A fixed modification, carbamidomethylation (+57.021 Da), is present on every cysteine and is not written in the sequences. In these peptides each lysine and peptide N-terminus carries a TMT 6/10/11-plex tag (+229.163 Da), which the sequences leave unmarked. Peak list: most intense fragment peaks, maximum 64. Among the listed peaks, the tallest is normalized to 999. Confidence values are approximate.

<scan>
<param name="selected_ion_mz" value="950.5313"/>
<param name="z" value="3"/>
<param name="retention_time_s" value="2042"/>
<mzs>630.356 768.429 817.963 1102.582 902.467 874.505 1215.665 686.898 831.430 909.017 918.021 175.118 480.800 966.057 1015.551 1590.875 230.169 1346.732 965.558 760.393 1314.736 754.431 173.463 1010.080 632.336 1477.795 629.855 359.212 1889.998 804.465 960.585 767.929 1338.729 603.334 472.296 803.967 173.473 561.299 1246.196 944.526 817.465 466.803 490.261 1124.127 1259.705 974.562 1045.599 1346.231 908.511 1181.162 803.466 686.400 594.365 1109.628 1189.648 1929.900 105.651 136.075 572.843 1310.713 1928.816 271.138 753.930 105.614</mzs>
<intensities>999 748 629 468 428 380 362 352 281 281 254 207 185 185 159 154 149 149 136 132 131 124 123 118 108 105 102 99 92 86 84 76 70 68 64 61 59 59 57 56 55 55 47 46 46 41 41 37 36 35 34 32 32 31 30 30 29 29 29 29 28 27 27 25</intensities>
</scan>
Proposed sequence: ELMKPSDIYVLSLAAQAASLDR
ID confidence: 0.99
Modified residues: only the fixed ones
Precursor error: -1.9 ppm
Protein: Methylthioribulose-1-phosphate dehydratase (MDE1, G0SDZ8)
Taxon: Chaetomium thermophilum
Measured neutral mass: 2848.572 Da
Fragment assignments: Imm-Y 136.075, y1 175.118, tag ion 230.169, int. AAQ 271.138, b1 359.212, b2 472.296, b4++ 480.800, y4 490.261, y5 561.299, b6++ 572.843, b3 603.334, b7++ 630.356, y6 632.336, b8++ 686.898, y7 760.393, b9++ 768.429, b10++ 817.963, y8 831.430, b11++ 874.505, y9 902.467, b12-H2O++ 909.017, b12++ 918.021, precursor-H2O+++ 944.526, b4 960.585, b13-H2O++ 965.558, b13-NH3++ 966.057, b13++ 974.562, b14++ 1010.080, y10 1015.551, b15++ 1045.599, y11 1102.582, b16++ 1109.628, y19++ 1124.127, y20++ 1189.648, y12 1215.665, y21++ 1246.196, b7 1259.705, y13 1314.736, y14 1477.795, y15 1590.875, y18 1889.998

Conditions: Sample organism: Thermochaetoides thermophila. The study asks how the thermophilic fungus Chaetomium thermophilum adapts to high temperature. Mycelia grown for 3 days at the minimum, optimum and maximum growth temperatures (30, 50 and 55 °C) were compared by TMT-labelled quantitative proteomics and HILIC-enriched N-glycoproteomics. Conditions of this sample: strain: CGMCC 3.17990; material: mycelium; medium: CCM medium; time: 3 days growth; temperature: 30, 50 and 55 °C mixed in one TMT set; fraction: 16. Proteins were digested with trypsin. Instrument: Q Exactive Plus (fragmentation by HCD).